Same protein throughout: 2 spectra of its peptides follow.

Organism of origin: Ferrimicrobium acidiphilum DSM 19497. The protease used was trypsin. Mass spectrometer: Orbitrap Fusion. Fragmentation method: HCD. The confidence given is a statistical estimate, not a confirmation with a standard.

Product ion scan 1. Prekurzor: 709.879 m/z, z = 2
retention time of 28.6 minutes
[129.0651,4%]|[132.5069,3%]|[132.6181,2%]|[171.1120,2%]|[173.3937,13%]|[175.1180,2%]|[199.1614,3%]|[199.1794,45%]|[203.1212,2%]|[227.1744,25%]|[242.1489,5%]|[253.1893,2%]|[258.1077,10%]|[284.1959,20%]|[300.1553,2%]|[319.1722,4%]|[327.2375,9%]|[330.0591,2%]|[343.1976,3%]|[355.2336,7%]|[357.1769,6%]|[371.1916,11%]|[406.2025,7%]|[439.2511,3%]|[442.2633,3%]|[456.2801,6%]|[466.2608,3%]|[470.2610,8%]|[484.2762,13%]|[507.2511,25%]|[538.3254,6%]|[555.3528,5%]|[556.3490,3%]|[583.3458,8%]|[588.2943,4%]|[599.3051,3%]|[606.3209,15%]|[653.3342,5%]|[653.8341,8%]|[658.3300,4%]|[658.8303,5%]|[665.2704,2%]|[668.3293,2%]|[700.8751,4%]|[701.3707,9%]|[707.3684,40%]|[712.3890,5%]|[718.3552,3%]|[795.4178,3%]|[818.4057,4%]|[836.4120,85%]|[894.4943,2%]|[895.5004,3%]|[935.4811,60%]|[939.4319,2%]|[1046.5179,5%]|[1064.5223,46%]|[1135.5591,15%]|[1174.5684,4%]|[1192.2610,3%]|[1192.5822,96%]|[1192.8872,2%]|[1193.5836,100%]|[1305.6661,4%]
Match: LLGAEVETVTSGSR 0.99
Matched peaks:
[129.0651,4%] "internal GA"|[132.5069,3%] "?"|[132.6181,2%] "?"|[171.1120,2%] "internal LG"|[173.3937,13%] "?"|[175.1180,2%] "y1+"|[199.1614,3%] "?"|[199.1794,45%] "a2+"|[203.1212,2%] "?"|[227.1744,25%] "b2+"|[242.1489,5%] "internal LGA"|[253.1893,2%] "?"|[258.1077,10%] "internal GAE"|[284.1959,20%] "b3+"|[300.1553,2%] "internal AEV"|[319.1722,4%] "y3+"|[327.2375,9%] "a4+"|[330.0591,2%] "?"|[343.1976,3%] "?"|[355.2336,7%] "b4+"|[357.1769,6%] "internal GAEV"|[371.1916,11%] "internal LGAE"|[406.2025,7%] "y4+"|[439.2511,3%] "?"|[442.2633,3%] "?"|[456.2801,6%] "a5+"|[466.2608,3%] "?"|[470.2610,8%] "?"|[484.2762,13%] "b5+"|[507.2511,25%] "y5+"|[538.3254,6%] "?"|[555.3528,5%] "a6+"|[556.3490,3%] "?"|[583.3458,8%] "b6+"|[588.2943,4%] "?"|[599.3051,3%] "?"|[606.3209,15%] "y6+"|[653.3342,5%] "y13++"|[653.8341,8%] "?"|[658.3300,4%] "?"|[658.8303,5%] "?"|[665.2704,2%] "?"|[668.3293,2%] "?"|[700.8751,4%] "precursor-H2O++"|[701.3707,9%] "precursor-NH3++"|[707.3684,40%] "y7+"|[712.3890,5%] "b7+"|[718.3552,3%] "?"|[795.4178,3%] "b8-H2O+"|[818.4057,4%] "y8-H2O+"|[836.4120,85%] "y8+"|[894.4943,2%] "b9-H2O+"|[895.5004,3%] "?"|[935.4811,60%] "y9+"|[939.4319,2%] "?"|[1046.5179,5%] "y10-H2O+"|[1064.5223,46%] "y10+"|[1135.5591,15%] "y11+"|[1174.5684,4%] "y12-H2O+"|[1192.2610,3%] "?"|[1192.5822,96%] "y12+"|[1192.8872,2%] "?"|[1193.5836,100%] "y12+ isotope"|[1305.6661,4%] "y13+"

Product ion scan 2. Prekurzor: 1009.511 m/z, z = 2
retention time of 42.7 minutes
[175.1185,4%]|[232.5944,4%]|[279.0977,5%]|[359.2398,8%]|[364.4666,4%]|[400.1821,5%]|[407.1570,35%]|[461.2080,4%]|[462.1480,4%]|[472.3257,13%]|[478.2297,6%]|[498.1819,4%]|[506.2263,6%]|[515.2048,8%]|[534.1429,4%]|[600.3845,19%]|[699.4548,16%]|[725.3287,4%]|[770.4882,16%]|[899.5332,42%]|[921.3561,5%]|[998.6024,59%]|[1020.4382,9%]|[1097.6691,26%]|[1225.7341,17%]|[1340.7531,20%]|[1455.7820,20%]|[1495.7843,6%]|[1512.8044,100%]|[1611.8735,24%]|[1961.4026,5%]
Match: YDQVGDDQVVEAVQLLAR 0.99
Matched peaks:
[175.1185,4%] "y1+"|[232.5944,4%] "?"|[279.0977,5%] "b2+"|[359.2398,8%] "y3+"|[364.4666,4%] "?"|[400.1821,5%] "internal DQVG"|[407.1570,35%] "b3+"|[461.2080,4%] "?"|[462.1480,4%] "?"|[472.3257,13%] "y4+"|[478.2297,6%] "a4+"|[498.1819,4%] "?"|[506.2263,6%] "b4+"|[515.2048,8%] "?"|[534.1429,4%] "?"|[600.3845,19%] "y5+"|[699.4548,16%] "y6+"|[725.3287,4%] "?"|[770.4882,16%] "y7+"|[899.5332,42%] "y8+"|[921.3561,5%] "b8+"|[998.6024,59%] "y9+"|[1020.4382,9%] "b9+"|[1097.6691,26%] "y10+"|[1225.7341,17%] "y11+"|[1340.7531,20%] "y12+"|[1455.7820,20%] "y13+"|[1495.7843,6%] "y14-NH3+"|[1512.8044,100%] "y14+"|[1611.8735,24%] "y15+"|[1961.4026,5%] "?"

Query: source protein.
Tryptophan synthase beta chain (trpB, A0A0D8FSK7).

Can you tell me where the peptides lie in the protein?
LLGAEVETVTSGSR (156-169), YDQVGDDQVVEAVQLLAR (320-337).

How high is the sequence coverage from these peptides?
In residues: 32 of 394, or 8%.